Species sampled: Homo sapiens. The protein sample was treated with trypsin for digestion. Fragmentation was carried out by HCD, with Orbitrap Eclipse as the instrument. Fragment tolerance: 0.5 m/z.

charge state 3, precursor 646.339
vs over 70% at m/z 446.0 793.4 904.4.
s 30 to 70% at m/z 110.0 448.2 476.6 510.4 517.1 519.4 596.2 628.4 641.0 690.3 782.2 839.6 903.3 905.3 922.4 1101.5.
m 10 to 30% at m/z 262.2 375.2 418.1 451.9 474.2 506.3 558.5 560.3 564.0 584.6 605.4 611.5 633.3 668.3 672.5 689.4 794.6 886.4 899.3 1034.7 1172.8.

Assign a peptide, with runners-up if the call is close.
RLC[Carbamidomethyl]PTHADSLNNLANIK 99%

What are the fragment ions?
110.0	H immonium
476.6	b8^2
558.5	y5
560.3	b15^3
611.5	b5-17
628.4	b5
633.3	b11^2
672.5	y6
690.3	b12^2
839.6	b15^2
1101.5	y10
1172.8	y11